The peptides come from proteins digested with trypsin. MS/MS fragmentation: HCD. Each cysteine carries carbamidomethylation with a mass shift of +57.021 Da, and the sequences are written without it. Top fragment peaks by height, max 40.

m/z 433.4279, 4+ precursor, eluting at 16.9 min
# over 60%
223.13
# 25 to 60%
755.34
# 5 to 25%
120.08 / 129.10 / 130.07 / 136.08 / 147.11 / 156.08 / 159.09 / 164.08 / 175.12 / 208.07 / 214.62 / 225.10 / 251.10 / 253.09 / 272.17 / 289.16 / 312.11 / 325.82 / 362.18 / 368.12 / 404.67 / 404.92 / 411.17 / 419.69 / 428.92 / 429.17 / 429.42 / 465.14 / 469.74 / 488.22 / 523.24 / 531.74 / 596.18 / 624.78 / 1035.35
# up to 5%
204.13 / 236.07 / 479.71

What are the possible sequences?
  N[+0.9840]HDDWSHDYDNRR (almost certain)

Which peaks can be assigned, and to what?
136.08 → imm Y
159.09 → imm W
175.12 → y1
214.62 → y3-NH3++
223.13 → y3++
225.10 → a2
236.07 → b2-NH3
253.09 → b2
325.82 → y7+++
362.18 → y5++
368.12 → b3
404.67 → y12++++
404.92 → y12++++ iso1
411.17 → int WSH
419.69 → y6++
428.92 → p-H2O++++
429.17 → p-NH3++++
429.42 → p-NH3++++ iso1
465.14 → b4-H2O
479.71 → y7-NH3++
488.22 → y7++
531.74 → y8++
624.78 → y9++